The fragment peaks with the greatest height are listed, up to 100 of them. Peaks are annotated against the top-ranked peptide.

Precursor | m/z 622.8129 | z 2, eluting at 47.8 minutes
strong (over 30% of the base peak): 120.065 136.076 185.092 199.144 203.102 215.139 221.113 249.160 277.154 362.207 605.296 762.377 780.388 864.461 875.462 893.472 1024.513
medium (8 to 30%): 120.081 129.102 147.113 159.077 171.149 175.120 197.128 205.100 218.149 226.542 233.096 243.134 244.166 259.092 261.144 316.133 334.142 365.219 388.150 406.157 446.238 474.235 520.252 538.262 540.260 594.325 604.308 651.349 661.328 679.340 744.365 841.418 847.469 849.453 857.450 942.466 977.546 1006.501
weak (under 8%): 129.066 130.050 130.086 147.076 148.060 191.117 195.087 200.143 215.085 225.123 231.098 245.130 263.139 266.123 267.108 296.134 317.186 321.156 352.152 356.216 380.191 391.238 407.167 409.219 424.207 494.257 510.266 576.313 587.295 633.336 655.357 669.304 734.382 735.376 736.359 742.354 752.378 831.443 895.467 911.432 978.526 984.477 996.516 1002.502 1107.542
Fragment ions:
120.065: y1
221.113: y2
352.152: y3
243.134: b2
356.216: b3
679.340: b6
780.388: b7
893.472: b8
1024.513: b9
203.102: y2-H2O
334.142: y3-H2O
605.296: y6-H2O
742.354: y7-H2O
984.477: y9-H2O
225.123: b2-H2O
604.308: b5-H2O
661.328: b6-H2O
762.377: b7-H2O
875.462: b8-H2O
1006.501: b9-H2O
1107.542: b10-H2O
215.139: a2
651.349: a6
996.516: a9
159.077: internal-GT
195.087: internal-HG
205.100: internal-MT-CO
215.085: internal-MT-H2O
233.096: internal-MT
245.130: internal-IM
267.108: internal-EH
296.134: internal-HGT
380.191: internal-IEH
409.219: internal-HGTI
Interpretation: EIIEHGTIMTT (confidence 0.99)
Modifications: none; Theoretical neutral mass: 1243.6118 Da; Explained intensity: 47%; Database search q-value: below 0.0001; Protein match: Large ribosomal subunit protein bL17 (rplQ, H9UD68); Observed mass: 1243.611 Da; Specificity: one end was not made by the enzyme; Residues the ladder does not order: E1-I2, E4-G6

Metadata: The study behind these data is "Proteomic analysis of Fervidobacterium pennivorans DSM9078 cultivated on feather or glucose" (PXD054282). The analysed material came from Fervidobacterium pennivorans DSM 9078. Experimental condition: strain: DSM 9078; genome: CP003260. Proteolytic enzyme: trypsin. Acquisition instrument: Orbitrap Exploris 480.